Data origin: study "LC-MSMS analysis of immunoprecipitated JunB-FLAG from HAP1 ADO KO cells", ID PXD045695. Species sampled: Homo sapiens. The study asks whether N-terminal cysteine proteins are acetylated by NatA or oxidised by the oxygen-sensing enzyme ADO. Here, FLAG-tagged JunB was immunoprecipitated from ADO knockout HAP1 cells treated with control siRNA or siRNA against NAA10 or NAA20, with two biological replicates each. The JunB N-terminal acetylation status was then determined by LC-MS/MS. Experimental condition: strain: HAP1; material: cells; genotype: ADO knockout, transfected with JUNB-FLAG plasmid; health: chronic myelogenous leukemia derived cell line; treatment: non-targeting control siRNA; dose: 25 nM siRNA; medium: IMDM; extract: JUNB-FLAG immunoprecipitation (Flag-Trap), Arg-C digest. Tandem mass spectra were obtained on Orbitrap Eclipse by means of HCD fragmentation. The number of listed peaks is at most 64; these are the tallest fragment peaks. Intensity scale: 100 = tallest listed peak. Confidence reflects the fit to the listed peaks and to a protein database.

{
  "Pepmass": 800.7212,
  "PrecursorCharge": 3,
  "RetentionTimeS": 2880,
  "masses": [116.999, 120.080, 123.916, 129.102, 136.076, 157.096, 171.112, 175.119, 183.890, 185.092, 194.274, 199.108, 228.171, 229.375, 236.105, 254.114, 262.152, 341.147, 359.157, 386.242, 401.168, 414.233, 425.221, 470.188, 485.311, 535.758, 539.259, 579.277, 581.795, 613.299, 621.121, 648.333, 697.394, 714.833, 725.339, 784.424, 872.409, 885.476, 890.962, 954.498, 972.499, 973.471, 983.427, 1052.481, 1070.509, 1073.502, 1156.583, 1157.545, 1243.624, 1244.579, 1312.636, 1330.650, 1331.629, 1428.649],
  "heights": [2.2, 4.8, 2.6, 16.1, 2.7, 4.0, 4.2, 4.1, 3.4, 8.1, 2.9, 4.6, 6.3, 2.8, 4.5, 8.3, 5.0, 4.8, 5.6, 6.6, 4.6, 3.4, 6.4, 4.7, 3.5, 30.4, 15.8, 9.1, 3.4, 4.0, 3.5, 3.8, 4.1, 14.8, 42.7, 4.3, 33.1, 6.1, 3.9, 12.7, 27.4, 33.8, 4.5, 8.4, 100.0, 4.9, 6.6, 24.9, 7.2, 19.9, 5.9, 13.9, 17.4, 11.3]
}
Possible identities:
#1 VKLGSPDSTSPSSSPTFWNYSR (confidence 0.98)
Modified residues: none
Explained intensity: 84%
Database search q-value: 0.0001
Taxon: Homo sapiens
Residues whose order the peaks leave open: V1-K2, L3-S5, P6-D7, P11-S12
Assigned peaks: Imm-F = 120.080; Imm-Y = 136.076; int SP-CO = 157.096; int LG = 171.112; y1 = 175.119; int SP = 185.092; int PT = 199.108; b2 = 228.171; y2 = 262.152; int SPSS = 359.157; int KLGS = 386.242; int PDST = 401.168; y3 = 425.221; b5 = 485.311; y8(2+) = 535.758; y4 = 539.259; y9(2+) = 579.277; b13-H2O(2+) = 613.299; b7 = 697.394; y12(2+) = 714.833; y5 = 725.339; b8 = 784.424; y6 = 872.409; b9 = 885.476; b10-H2O = 954.498; b10 = 972.499; y7 = 973.471; y8-H2O = 1052.481; y8 = 1070.509; b12 = 1156.583; y9 = 1157.545; b13 = 1243.624; y10 = 1244.579; b14-H2O = 1312.636; b14 = 1330.650; y12 = 1428.649